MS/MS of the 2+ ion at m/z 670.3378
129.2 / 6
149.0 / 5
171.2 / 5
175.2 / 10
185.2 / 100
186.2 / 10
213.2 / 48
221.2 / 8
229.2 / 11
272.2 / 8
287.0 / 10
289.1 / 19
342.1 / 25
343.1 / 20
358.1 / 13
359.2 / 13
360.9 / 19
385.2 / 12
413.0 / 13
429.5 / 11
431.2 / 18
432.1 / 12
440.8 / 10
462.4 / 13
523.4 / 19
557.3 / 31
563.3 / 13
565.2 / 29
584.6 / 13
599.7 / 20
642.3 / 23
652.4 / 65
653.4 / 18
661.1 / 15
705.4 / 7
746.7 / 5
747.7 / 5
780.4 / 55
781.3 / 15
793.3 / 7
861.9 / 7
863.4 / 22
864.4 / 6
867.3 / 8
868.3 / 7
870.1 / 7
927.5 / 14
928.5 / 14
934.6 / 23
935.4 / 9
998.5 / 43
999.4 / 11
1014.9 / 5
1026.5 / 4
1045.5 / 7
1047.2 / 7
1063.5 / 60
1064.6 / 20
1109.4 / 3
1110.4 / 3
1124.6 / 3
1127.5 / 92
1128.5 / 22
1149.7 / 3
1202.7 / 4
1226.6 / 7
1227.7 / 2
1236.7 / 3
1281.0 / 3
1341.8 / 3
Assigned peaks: 175.2 = y1+; 289.1 = y2+; 565.2 = y4+; 652.4 = y5+; 780.4 = y6+; 927.5 = y7+; 998.5 = y8+; 1127.5 = y9+; 1226.6 = y10+; 213.2 = b2+; 342.1 = b3+; 413.0 = b4+; 272.2 = y2-NH3+; 1109.4 = y9-H2O+; 185.2 = a2+; 385.2 = a4+ or y3-NH3+; 653.4 = y5+ M+1; 781.3 = y6+ M+1; 999.4 = y8+ M+1; 1128.5 = y9+ M+1; 1227.7 = y10+ M+1
ID: IVEAM[+15.9949]QSYINR
Assignment confidence: 0.99
Lower-ranked matches: -
PTMs: oxidation on M5 | Calculated monoisotopic mass: 1338.6602 Da | Precursor mass error: +0.6 ppm | Matched intensity: 52% | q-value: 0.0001 | Source protein: Apolipoprotein Bb, tandem duplicate 1 isoform X1 (apobb.1, A0A8M2B7H0) | Species: Danio rerio | Precursor neutral mass: 1338.661 Da | Residues the ladder does not order: Y8-I9

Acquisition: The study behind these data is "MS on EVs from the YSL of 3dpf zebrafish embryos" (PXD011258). Sampled organism(s): Danio rerio. Experimental condition: material: extracellular vesicles. Proteolysis: trypsin. Acquisition details: instrument LTQ Orbitrap, fragmentation HCD. Fragment masses are of low resolution, good to about 0.5 m/z.